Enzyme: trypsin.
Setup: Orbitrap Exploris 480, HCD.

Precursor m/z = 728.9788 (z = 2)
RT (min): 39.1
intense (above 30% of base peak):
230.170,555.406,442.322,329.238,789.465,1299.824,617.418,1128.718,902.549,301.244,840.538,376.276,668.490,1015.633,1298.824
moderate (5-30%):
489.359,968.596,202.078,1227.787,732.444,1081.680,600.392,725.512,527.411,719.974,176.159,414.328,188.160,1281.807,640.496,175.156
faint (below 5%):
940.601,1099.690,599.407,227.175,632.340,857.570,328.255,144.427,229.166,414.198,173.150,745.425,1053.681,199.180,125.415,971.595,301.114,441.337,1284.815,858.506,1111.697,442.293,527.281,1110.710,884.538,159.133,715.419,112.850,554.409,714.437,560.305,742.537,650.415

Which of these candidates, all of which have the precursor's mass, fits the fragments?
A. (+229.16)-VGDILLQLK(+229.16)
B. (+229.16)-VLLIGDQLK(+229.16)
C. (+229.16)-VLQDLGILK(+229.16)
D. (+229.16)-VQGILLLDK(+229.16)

Candidate B.

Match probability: 0.99
Interpreted peaks:
m/z 376.276: y1
m/z 489.359: y2
m/z 617.418: y3
m/z 732.444: y4
m/z 789.465: y5
m/z 902.549: y6
m/z 1015.633: y7
m/z 1128.718: y8
m/z 329.238: b1
m/z 442.322: b2
m/z 555.406: b3
m/z 668.490: b4
m/z 725.512: b5
m/z 840.538: b6
m/z 968.596: b7
m/z 1081.680: b8
m/z 599.407: y3-H2O
m/z 600.392: y3-NH3
m/z 714.437: y4-H2O
m/z 715.419: y4-NH3
m/z 884.538: y6-H2O
m/z 1110.710: y8-H2O
m/z 1111.697: y8-NH3
m/z 301.244: a1
m/z 414.328: a2
m/z 527.411: a3
m/z 640.496: a4
m/z 940.601: a7
m/z 1053.681: a8
m/z 719.974: parent-H2O++
m/z 199.180: internal-LL-CO
m/z 227.175: internal-LL
m/z 301.114: internal-GDQ
m/z 414.198: internal-IGDQ
m/z 230.170: tag ion